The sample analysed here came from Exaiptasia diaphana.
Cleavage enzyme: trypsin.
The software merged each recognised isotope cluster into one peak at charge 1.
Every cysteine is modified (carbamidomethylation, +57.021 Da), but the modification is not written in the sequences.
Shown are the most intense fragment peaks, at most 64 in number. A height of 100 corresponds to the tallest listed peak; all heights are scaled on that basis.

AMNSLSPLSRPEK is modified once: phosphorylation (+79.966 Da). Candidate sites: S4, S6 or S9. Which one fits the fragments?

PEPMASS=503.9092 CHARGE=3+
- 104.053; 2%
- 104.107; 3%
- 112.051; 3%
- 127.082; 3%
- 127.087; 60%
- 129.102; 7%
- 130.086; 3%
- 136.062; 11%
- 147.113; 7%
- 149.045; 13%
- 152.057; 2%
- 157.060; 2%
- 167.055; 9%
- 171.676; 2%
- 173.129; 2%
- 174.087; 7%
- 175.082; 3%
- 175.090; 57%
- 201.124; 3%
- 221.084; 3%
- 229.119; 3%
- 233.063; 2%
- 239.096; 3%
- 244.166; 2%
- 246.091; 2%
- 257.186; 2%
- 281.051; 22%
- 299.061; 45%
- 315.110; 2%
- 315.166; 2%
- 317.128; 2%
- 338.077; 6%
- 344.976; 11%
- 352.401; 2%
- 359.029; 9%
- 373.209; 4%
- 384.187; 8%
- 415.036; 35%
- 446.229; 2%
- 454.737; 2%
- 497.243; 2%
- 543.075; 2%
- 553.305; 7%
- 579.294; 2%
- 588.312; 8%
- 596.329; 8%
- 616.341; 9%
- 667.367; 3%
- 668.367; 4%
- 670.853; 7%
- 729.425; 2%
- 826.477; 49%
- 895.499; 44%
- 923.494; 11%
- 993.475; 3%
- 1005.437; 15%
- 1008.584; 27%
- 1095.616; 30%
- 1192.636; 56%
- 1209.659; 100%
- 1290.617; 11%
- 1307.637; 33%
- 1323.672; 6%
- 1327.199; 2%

There is a fit between y8^2+ at 497.243 and y8 at 993.475 and S6, and none between y8^2+ at 497.243 and y8 at 993.475 and S4. The assignment to S6 agrees with y5 at 616.341, y6 at 729.425 and y7 at 826.477, while the assignment to S9 does not. Answer: S6 (AMNSLS[Phospho]PLSRPEK).

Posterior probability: 0.99
What each peak is: {"104.053": "immonium M", "129.102": "y1-H2O", "130.086": "y1-NH3", "147.113": "y1", "173.129": "SL-CO internal", "175.090": "a2", "201.124": "SL internal", "246.091": "MN internal", "315.166": "NSL internal", "317.128": "b3", "373.209": "y3", "497.243": "y8^2+", "616.341": "y5", "670.853": "y12-H3PO4^2+", "729.425": "y6", "826.477": "y7", "895.499": "y8-H3PO4", "993.475": "y8", "1008.584": "y9-H3PO4", "1095.616": "y10-H3PO4", "1209.659": "y11-H3PO4", "1290.617": "y11-NH3", "1307.637": "y11"}